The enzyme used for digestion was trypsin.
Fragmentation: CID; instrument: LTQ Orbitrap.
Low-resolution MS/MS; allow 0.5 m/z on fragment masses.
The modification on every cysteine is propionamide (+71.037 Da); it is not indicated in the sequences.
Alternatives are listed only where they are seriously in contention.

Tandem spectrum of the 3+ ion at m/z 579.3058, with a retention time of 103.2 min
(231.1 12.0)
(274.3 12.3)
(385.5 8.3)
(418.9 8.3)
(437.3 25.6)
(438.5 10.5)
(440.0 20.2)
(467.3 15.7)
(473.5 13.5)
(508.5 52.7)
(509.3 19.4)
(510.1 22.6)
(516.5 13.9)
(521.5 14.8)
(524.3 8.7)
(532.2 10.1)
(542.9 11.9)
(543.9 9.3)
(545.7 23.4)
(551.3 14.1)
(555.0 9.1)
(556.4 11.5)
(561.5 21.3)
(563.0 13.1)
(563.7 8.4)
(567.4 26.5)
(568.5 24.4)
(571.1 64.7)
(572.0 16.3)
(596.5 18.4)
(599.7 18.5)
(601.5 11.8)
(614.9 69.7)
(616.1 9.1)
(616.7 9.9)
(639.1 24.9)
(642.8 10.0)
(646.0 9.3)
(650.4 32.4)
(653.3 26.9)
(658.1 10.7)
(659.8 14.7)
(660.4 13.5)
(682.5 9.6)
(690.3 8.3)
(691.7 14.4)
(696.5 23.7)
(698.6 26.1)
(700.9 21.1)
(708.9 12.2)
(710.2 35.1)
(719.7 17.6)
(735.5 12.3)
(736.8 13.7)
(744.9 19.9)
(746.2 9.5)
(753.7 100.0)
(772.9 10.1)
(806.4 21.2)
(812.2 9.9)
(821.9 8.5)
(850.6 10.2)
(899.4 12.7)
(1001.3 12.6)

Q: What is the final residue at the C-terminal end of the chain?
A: R (arginine).

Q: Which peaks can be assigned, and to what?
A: 231.1 b2 | 274.3 y2 | 437.3 y3 | 508.5 y4 | 509.3 y4 M+1 | 614.9 b11^2 | 650.4 b12^2 | 660.4 y11^2 | 735.5 y6 | 753.7 y13^2 | 850.6 y7

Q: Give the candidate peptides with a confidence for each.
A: VMDALKDIDQVAYVR
Certainty: 99%
Other candidates: nothing close